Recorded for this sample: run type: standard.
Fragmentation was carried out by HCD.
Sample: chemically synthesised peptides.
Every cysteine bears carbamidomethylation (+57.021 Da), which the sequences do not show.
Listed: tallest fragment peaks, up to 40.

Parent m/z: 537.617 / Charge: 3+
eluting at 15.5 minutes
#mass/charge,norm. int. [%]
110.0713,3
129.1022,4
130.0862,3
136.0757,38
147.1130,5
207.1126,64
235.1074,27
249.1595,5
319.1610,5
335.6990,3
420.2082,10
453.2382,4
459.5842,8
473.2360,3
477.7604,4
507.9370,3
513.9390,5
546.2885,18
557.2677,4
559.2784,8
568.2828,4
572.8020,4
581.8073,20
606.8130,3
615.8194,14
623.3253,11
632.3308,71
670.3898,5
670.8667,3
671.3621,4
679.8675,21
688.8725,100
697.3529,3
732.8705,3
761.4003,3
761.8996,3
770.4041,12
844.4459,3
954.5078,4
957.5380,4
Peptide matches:
  AYLTAHQRLHTGDK | near certain
PTMs: none
Chemical formula: C70H111N23O21
Intensity explained: 87%
Precursor neutral mass: 1609.829 Da
Order not shown by the fragments: Q7-L9, G12-D13
Fragment ions: imm H at 110.0713 | y1-H2O at 129.1022 | y1-NH3 at 130.0862 | imm Y at 136.0757 | y1 at 147.1130 | a2 at 207.1126 | b2 at 235.1074 | y3 at 319.1610 | y4 at 420.2082 | y12³⁺ at 459.5842 | y8²⁺ at 477.7604 | y13³⁺ at 513.9390 | y9²⁺ at 546.2885 | y5 at 557.2677 | y10-H2O²⁺ at 572.8020 | y10²⁺ at 581.8073 | y11-H2O²⁺ at 623.3253 | y11²⁺ at 632.3308 | y12-H2O²⁺ at 679.8675 | y12²⁺ at 688.8725 | b13²⁺ at 732.8705 | y13-H2O²⁺ at 761.4003 | y13-H2O²⁺ 13C at 761.8996 | y13²⁺ at 770.4041 | y8 at 954.5078